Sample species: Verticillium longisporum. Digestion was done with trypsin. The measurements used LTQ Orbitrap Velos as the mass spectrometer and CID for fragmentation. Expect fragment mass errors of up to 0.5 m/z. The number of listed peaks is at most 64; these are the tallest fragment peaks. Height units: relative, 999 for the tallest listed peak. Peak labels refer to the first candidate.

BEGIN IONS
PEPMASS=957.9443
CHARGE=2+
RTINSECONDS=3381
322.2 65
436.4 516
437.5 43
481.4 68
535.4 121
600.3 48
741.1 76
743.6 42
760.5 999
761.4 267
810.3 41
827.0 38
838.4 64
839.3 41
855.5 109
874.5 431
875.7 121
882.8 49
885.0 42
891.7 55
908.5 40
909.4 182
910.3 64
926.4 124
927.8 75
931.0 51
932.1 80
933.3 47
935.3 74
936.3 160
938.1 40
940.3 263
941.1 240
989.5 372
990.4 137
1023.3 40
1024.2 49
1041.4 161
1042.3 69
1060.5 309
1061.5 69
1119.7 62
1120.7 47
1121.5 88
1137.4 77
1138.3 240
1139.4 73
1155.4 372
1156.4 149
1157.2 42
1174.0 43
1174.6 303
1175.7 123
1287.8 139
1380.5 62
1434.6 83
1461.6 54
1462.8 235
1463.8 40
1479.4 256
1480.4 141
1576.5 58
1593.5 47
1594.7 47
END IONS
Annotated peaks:
y2 322.2
y3 436.4
y4 535.4
y6 760.5
y7 874.5
y8 989.5
y9 1060.5
y10 1174.6
y11 1287.8
y12 1434.6
y13++ 827.0
b3 481.4
b6 855.5
b7 926.4
b8 1041.4
b9 1155.4
b11 1380.5
b13 1593.5
b6-NH3 838.4
b7-H2O 908.5
b7-NH3 909.4
b8-H2O 1023.3
b9-H2O 1137.4
b9-NH3 1138.3
b12-H2O 1461.6
b12-NH3 1462.8
a4 600.3
y3 isotope 437.5
y6 isotope 761.4
b6-NH3 isotope 839.3
b7-NH3 isotope 910.3
y8 isotope 990.4
b8 isotope 1042.3
y9 isotope 1061.5
b9-NH3 isotope 1139.4
b9 isotope 1156.4
y10 isotope 1175.7
b12-NH3 isotope 1463.8
b13 isotope 1594.7
Best candidate: FDW[+31.9898]FLNADNPQVNFR
Reliability: probable
Mods: dioxidation on W3; Backbone bonds with an ion: 11 of 14; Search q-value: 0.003; Residues whose order the peaks leave open: F1-D2, P10-Q11, F14-R15